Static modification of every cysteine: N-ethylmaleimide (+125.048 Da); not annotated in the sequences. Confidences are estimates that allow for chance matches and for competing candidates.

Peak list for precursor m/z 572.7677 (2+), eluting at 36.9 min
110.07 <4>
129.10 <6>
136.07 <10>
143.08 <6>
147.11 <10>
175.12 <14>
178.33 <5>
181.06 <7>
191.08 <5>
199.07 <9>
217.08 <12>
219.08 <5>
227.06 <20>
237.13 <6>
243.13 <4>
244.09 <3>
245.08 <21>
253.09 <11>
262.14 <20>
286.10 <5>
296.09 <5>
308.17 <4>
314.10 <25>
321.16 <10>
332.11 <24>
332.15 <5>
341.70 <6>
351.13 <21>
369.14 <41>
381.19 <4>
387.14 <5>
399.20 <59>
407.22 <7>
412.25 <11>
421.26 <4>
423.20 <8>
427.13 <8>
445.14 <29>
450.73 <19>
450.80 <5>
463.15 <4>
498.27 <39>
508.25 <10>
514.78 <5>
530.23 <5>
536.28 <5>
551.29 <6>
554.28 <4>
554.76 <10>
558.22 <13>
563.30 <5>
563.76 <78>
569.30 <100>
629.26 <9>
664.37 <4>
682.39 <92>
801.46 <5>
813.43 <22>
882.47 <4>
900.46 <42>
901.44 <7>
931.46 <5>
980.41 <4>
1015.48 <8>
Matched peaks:
147.11	y1
262.14	y2
399.20	y3
498.27	y4
569.30	y5
682.39	y6
341.70	y6 2+
813.43	y7
407.22	y7 2+
900.46	y8
450.73	y8 2+
1015.48	y9
508.25	y9 2+
245.08	b2
332.11	b3
463.15	b4
129.10	y1-H2O
381.19	y3-H2O
551.29	y5-H2O
227.06	b2-H2O
314.10	b3-H2O
445.14	b4-H2O
558.22	b5-H2O
629.26	b6-H2O
980.41	b9-H2O
217.08	a2
563.76	p-H2O 2+
191.08	internal SM-CO
219.08	internal SM
237.13	internal VH
253.09	internal HD
308.17	internal AVH
421.26	internal LAVH
423.20	internal AVHD
110.07	Imm-H
Putative peptide: EDSMLAVHDK (99%)
Modifications: none
Monoisotopic mass: 1143.5230 Da
Error: -1.9 ppm
Matched intensity: 76%
Bonds covered: 9 of 9
Observed mass: 1143.521 Da
Cleavage: one end was not made by the enzyme
Order not fixed by the main ion series: none

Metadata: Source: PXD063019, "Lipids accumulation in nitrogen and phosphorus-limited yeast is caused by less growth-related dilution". Species in the dataset: Yarrowia lipolytica and Rhodotorula toruloides. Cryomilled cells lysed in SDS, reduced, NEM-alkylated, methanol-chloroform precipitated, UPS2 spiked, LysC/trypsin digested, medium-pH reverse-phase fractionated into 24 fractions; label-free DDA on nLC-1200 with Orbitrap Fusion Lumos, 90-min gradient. Conditions of this sample: strain: IFO0880; material: cells; method: label-free data-dependent acquisition, Orbitrap Fusion Lumos. The proteins had been digested by trypsin. How were the ions fragmented? By HCD.